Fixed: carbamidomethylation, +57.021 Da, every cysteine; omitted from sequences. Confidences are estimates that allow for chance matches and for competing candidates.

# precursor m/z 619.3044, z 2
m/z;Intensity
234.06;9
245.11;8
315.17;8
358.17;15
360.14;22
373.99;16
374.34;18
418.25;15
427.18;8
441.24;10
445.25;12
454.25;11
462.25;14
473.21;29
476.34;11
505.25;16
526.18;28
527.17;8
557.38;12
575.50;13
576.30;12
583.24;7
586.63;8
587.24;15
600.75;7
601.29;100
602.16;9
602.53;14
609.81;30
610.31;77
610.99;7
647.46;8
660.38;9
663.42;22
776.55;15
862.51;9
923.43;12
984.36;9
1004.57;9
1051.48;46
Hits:
1) SVGAM(+15.99)LSNEVSK, 99%
Elemental formula: C50H88N14O20S; Theoretical neutral mass: 1236.6020 Da; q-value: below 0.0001; From protein: Glutamate synthase [NADH] (AB1Y20_018047, A0AB34JQM8); Residues: 1307-1318; Organism: Prymnesium parvum; Neutral mass: 1236.594 Da
Annotated peaks: 610.31 [p-H2O^2], 1051.48 [y10], 663.42 [y6], 776.55 [y7 or b8], 462.25 [b5 or y4], 575.50 [b6], 923.43 [y8], 445.25 [y4-NH3 or b5-NH3], 557.38 [b6-H2O], 234.06 [y2], 1004.57 [b10]

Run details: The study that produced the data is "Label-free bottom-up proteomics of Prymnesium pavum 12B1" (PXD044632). The sample analysed here came from Prymnesium parvum. Conditions of this sample: strain: 12B1; material: lyophilized cell pellet; extract: tryptic peptides (urea/SDS lysate). Proteins were cut into peptides with trypsin. MS instrument: Orbitrap Fusion | fragmentation: CID. Fragment m/z values are accurate only to about 0.5.